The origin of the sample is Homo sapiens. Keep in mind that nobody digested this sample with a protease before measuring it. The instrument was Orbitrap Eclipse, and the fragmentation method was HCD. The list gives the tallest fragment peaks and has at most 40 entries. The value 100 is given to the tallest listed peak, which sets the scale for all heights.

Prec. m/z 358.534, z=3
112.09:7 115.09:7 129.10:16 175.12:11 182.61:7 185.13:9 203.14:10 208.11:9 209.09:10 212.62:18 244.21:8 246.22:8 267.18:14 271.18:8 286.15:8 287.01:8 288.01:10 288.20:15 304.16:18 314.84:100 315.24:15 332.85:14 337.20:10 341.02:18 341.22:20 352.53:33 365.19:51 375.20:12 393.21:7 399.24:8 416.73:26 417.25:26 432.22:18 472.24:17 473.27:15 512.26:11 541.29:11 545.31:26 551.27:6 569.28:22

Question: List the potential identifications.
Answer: QPRFGAERL
How sure: very high
Lower-ranked matches: none found

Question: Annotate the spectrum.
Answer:
288.20 → y2
417.25 → y3
545.31 → y5
473.27 → y8++
271.18 → y2-NH3
399.24 → y3-H2O
208.11 → b2-H2O
209.09 → b2-NH3
365.19 → b3-NH3
182.61 → b3-H2O++
512.26 → b4-NH3
569.28 → b5-NH3
352.53 → p-H2O+++
112.09 → immonium R-NH3